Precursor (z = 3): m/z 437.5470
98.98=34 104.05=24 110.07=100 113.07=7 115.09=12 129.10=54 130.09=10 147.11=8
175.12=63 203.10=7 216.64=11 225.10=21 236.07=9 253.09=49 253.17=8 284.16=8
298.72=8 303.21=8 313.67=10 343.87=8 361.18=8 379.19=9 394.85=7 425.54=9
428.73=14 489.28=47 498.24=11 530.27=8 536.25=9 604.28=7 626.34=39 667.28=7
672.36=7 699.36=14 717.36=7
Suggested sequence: DHTTVMHADRK
Certainty: almost certain
Formula: C53H87N19O18S
Calculated mass: 1309.6197 Da
Error: -0.4 ppm
Bond coverage: 7 of 10
Protein: Chromosomal replication initiator protein DnaA (dnaA, Q0RUQ4)
Taxon: Frankia alni
Measured neutral mass: 1309.619 Da
Order not shown by the fragments: D1-H2, A8-D9
Ions assigned: 104.05: Imm-M, 110.07: Imm-H, 129.10: y1-H2O+, 130.09: y1-NH3+, 147.11: y1+, 203.10: int. TT, 225.10: a2+, 253.09: b2+, 303.21: y2+, 313.67: y5++, 379.19: y6++, 428.73: y7++, 489.28: y4+, 536.25: b5-H2O+, 626.34: y5+, 667.28: b6-H2O+

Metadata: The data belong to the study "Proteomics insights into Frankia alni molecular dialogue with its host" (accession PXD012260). Source species: Frankia alni ACN14a. The proteins underwent trypsin digestion. MS instrument: Q Exactive.